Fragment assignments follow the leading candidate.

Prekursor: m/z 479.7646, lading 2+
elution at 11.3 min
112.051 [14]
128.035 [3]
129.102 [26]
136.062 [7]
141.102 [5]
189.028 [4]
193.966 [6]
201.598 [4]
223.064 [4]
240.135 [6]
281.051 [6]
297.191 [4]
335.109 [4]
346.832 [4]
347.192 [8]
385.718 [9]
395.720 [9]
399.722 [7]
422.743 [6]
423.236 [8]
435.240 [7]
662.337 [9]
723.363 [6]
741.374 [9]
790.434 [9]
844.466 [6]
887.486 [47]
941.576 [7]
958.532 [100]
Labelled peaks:
347.19	y3 +EKA
662.34	y6 +TVD
790.43	y7 +K
395.72	y7^2
887.49	y8 +P
297.19	b3 +APK
741.37	b7
435.24	b8^2 +K
723.36	b7-18
141.10	a2
Proposed peptide: APKTVDEKA
Estimated confidence: confident, 99%
Mods: none
Elemental formula: C41H71N11O15
Bond coverage: 6 of 8
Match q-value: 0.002
Protein match: Myotubularin-related protein 5 (SBF1, O95248)
Taxon: Homo sapiens
Neutral mass: 957.515 Da

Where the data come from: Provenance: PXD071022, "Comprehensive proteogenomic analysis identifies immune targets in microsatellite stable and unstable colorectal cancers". Species sampled: Homo sapiens. No protease step here; the peptides were measured undigested. Analysis was carried out on Orbitrap Ascend.